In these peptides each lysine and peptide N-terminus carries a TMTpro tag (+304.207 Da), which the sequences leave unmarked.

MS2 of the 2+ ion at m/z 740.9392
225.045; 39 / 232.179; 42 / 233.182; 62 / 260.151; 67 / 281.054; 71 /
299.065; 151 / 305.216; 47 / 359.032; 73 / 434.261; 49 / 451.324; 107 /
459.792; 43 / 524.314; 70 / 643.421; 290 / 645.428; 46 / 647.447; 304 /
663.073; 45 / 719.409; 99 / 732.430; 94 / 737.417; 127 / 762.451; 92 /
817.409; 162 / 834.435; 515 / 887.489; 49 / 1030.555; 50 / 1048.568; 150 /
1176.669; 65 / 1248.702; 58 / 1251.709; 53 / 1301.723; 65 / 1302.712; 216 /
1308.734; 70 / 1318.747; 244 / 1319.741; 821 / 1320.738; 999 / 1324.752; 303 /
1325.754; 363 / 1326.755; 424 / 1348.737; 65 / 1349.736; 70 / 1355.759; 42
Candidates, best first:
1. EERDPVK | 95%
Modifications: only the fixed ones
Elemental formula: C52[13C]14H111N13[15N]4O20
Error: +6.5 ppm
Species: Mus musculus
Precursor neutral mass: 1479.864 Da
Residues the ladder does not order: P5-V6
Assignments:
225.045; 39 = n/a / 232.179; 42 = n/a / 233.182; 62 = n/a / 260.151; 67 = n/a / 281.054; 71 = n/a /
299.065; 151 = n/a / 305.216; 47 = whole tag / 359.032; 73 = n/a / 434.261; 49 = b1 / 451.324; 107 = y1 /
459.792; 43 = y5^2 / 524.314; 70 = y6^2 / 643.421; 290 = n/a / 645.428; 46 = n/a / 647.447; 304 = y3 /
663.073; 45 = n/a / 719.409; 99 = b3 / 732.430; 94 = prec-NH3^2 / 737.417; 127 = n/a / 762.451; 92 = n/a /
817.409; 162 = b4-NH3 / 834.435; 515 = b4 / 887.489; 49 = n/a / 1030.555; 50 = b6 / 1048.568; 150 = n/a /
1176.669; 65 = n/a / 1248.702; 58 = n/a / 1251.709; 53 = n/a / 1301.723; 65 = n/a / 1302.712; 216 = n/a /
1308.734; 70 = n/a / 1318.747; 244 = n/a / 1319.741; 821 = n/a / 1320.738; 999 = n/a / 1324.752; 303 = n/a /
1325.754; 363 = n/a / 1326.755; 424 = n/a / 1348.737; 65 = n/a / 1349.736; 70 = n/a / 1355.759; 42 = n/a

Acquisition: The sample was prepared from Mus musculus. Conditions of this sample: run type: fraction series; material: cerebellum; fraction: 42. Digestion enzyme: trypsin. MS instrument: Orbitrap Exploris 480 | fragmentation: HCD.